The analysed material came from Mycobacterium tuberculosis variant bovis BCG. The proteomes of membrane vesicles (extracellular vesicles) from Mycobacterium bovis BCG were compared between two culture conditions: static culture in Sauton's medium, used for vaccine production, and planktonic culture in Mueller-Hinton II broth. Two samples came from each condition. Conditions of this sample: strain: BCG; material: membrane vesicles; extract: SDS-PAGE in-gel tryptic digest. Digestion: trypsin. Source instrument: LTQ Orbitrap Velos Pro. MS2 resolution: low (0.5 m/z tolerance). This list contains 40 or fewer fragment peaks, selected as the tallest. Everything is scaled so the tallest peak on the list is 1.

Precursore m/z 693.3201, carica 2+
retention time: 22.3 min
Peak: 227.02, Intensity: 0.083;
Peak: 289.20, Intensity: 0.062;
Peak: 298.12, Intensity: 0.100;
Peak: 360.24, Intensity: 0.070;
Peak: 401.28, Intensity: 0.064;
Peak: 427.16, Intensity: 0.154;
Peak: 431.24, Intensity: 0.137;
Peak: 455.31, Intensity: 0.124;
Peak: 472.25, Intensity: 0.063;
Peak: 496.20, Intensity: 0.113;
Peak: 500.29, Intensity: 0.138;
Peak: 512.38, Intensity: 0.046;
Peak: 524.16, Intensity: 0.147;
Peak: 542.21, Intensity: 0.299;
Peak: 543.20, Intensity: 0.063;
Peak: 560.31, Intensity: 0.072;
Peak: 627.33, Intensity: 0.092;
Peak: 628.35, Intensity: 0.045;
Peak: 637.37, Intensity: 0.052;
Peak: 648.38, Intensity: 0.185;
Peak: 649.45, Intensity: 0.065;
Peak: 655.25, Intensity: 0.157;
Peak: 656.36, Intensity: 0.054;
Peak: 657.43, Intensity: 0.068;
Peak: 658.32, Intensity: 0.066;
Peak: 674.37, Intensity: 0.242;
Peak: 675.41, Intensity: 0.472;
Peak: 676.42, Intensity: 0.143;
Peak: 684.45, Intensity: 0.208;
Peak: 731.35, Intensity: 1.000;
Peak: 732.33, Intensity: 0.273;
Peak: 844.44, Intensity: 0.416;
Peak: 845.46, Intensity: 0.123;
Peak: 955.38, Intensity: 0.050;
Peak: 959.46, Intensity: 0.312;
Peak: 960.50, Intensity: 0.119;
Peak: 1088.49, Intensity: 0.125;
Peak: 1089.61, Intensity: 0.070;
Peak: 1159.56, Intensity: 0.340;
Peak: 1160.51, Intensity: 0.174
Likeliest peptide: PEAEDIGNEAAGGR
Certainty: firm
Explained intensity: 75% | Peptide ends: one end was not made by the enzyme
Labelled peaks:
y3: 289.20
y4: 360.24
y5: 431.24
y6: 560.31
y7: 674.37
y8: 731.35
y9: 844.44
y10: 959.46
y11: 1088.49
y12: 1159.56
b2: 227.02
b3: 298.12
b4: 427.16
b5: 542.21
b6: 655.25
b9: 955.38
y7-NH3: 657.43
b5-H2O: 524.16
b6-H2O: 637.37
a6: 627.33
p-H2O++: 684.45
y8 isotope: 732.33
y9 isotope: 845.46
y10 isotope: 960.50
y11 isotope: 1089.61
y12 isotope: 1160.51